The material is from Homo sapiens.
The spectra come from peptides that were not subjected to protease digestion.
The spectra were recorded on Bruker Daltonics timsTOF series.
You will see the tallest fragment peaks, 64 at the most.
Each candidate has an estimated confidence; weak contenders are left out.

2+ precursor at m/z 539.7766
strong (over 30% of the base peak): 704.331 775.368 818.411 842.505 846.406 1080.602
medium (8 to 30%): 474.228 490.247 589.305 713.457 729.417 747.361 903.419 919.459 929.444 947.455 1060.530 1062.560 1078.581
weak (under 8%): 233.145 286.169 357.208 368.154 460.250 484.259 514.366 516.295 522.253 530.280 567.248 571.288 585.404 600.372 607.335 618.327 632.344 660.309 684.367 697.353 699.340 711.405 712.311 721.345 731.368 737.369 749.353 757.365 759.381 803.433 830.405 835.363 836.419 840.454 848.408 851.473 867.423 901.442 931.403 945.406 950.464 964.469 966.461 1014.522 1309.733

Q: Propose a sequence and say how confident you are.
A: {"FRADVDAATL": "90%"}

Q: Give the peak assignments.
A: y2 (233.145), b5 (589.305), b6 (704.331), b7 (775.368), b8 (846.406), b9 (947.455), b9^2+ (474.228), y4-H2O (357.208), b2-H2O (286.169), b5-H2O (571.288), b7-H2O (757.365), b9-H2O (929.444), a8 (818.411), a9 (919.459)